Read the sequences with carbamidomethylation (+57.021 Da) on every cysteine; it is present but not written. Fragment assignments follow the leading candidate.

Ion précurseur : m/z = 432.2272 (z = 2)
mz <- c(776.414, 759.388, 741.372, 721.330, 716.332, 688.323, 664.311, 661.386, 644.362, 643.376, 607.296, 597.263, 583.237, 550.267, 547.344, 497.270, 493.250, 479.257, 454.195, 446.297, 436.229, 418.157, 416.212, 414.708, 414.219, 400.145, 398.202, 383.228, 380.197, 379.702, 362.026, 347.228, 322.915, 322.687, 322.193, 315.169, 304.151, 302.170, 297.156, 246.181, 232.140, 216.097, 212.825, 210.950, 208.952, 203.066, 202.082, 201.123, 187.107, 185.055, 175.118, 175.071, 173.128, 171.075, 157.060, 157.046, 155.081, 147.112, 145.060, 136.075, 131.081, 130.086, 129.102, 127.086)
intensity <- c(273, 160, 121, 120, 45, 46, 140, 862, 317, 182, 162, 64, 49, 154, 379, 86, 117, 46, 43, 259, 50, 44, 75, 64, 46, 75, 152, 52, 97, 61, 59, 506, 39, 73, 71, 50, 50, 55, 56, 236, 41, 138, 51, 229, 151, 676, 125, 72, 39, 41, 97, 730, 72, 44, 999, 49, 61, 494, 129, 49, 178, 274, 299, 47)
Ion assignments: y1 +K at 147.112 | y2 +V at 246.181 | y3 +T at 347.228 | y4 +V at 446.297 | y5 +T at 547.344 | y6 +N at 661.386 | y7 +D at 776.414 | b2 +SD at 203.066 | b4 +NT at 418.157 | y1-H2O at 129.102 | y1-NH3 at 130.086 | y6-H2O at 643.376 | y6-NH3 at 644.362 | y6-H2O²⁺ at 322.193 | y6-NH3²⁺ at 322.687 | y7-NH3 at 759.388 | y7-H2O²⁺ at 379.702 | y7-NH3²⁺ at 380.197 | b2-H2O at 185.055 | b4-H2O at 400.145 | a2 at 175.071 | int TV-CO at 173.128 | int TV at 201.123 | int NT at 216.097 | int TVT at 302.170 | int NTVT at 416.212
ID: SDNTVTVK
Conf.: 0.99
Other possibilities: none
Modifications: none | Molecular formula: C35H62N10O15 | Mass error: +0.3 ppm | Share of listed intensity explained: 61% | Cleavages seen: 7 of 7 | Neutral mass: 862.440 Da

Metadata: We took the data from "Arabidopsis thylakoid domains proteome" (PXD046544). Species of origin: Arabidopsis thaliana. Conditions of this sample: strain: Col-0; genotype: wild type; material: thylakoid grana fraction. Protein digestion was performed with trypsin. The peptide ions were fragmented by HCD; the mass spectrometer was Q Exactive.